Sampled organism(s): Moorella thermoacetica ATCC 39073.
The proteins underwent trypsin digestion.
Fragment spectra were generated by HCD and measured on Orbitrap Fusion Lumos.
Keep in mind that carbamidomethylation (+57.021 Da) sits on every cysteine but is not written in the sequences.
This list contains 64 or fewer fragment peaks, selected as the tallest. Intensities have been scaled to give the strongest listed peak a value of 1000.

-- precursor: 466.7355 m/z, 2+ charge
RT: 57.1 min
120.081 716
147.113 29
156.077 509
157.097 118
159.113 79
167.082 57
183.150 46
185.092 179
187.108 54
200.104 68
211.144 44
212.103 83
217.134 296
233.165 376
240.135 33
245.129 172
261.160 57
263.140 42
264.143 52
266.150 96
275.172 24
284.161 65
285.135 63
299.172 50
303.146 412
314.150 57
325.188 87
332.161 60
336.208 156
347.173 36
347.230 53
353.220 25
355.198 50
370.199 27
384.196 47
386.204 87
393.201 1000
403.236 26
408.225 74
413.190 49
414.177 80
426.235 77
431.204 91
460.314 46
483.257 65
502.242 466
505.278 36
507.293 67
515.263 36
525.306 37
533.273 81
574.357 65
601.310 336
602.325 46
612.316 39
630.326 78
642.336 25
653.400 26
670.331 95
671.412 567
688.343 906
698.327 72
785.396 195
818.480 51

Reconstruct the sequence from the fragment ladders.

Precursor record: m/z 466.7355 | charge 2+ | neutral mass 931.456 Da.

Here is the y series, read from the C-terminus and starting from water plus a proton (19.018):
y1 156.077: +137.059 = H
y2 303.146: +147.069 = F
y3 431.204: +128.058 = Q
y4 502.242: +71.038 = A
y5 601.310: +99.068 = V
y6 688.343: +87.033 = S
y7 785.396: +97.053 = P
Gap between the last y ion and the whole peptide (MH+): 147.07 = F

b-ion series, N-terminus onward, starting at 1.007 (a proton):
b2 245.129: +244.122 = maybe F + P, or L/I + M; order not shown
b3 332.161: +87.032 = S
b? 630.326: +298.165 = a gap that this step does not resolve
From: last b ion; to: whole peptide (MH+ - H2O); difference: 284.13 = maybe F + H; order not shown

FPSVAQFH is the matched peptide, and its calculated mass is 931.455 Da.

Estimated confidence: 99%
Fragment ions: {"y7²⁺": 393.201, "y6": 688.343, "imm F": 120.081, "y1": 156.077, "y4": 502.242, "y2": 303.146, "y5": 601.310, "a2": 217.134, "y7": 785.396, "PS internal": 185.092, "b2": 245.129, "PS-CO internal": 157.097, "PSV-H2O internal": 266.150, "y6-H2O": 670.331, "y3": 431.204, "SVAQ internal": 386.204, "y3-NH3": 414.177, "SV-CO internal": 159.113, "b6": 630.326, "AQ internal": 200.104, "PSV internal": 284.161, "PSVAQ internal": 483.257, "y2-H2O": 285.135, "b3": 332.161, "b3-H2O": 314.150, "PS-H2O internal": 167.082, "SV internal": 187.108, "VAQ internal": 299.172, "PSVA internal": 355.198, "y7-H2O²⁺": 384.196, "b6-H2O": 612.316, "AQF internal": 347.173}